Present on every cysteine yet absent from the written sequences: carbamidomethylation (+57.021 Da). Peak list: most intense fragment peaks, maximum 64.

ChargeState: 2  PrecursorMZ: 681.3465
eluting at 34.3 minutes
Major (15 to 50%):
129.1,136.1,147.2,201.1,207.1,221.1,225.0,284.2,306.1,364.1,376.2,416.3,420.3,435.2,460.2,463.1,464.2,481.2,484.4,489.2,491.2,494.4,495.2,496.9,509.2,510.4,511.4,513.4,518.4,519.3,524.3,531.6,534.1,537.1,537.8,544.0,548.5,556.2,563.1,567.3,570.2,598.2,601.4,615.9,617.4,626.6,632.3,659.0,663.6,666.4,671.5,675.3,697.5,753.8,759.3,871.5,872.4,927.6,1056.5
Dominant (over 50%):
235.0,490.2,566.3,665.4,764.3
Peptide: AYAEYVVGPQHK (prob. 0.99)
Modified residues: none; Molecular formula: C63H92N16O18; Theoretical neutral mass: 1360.6776 Da; Error: +0.7 ppm; Share of listed intensity explained: 39%; Cleavages seen: 9 of 11; Precursor neutral mass: 1360.678 Da; Order not shown by the fragments: A1-Y2, P9-Q10
Peak assignments: 129.1 -> y(1)-H2O | 136.1 -> Y immonium | 147.2 -> y(1) | 207.1 -> a(2) | 235.0 -> b(2) | 284.2 -> y(2) | 306.1 -> b(3) | 435.2 -> b(4) | 464.2 -> y(8)++ | 509.2 -> y(4) | 566.3 -> y(5) | 567.3 -> y(5) 13C | 570.2 -> a(5) | 598.2 -> b(5) | 665.4 -> y(6) | 666.4 -> y(6) 13C | 764.3 -> y(7) | 927.6 -> y(8) | 1056.5 -> y(9)

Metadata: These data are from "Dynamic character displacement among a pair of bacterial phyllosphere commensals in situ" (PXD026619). Organisms in this study: Rhizobium sp. Leaf68 and Sphingomonas sp. Leaf257. Digestion protease: trypsin. Fragmentation: HCD; instrument: Orbitrap Fusion. Fragments were measured at unit resolution, so match them within 0.5 m/z.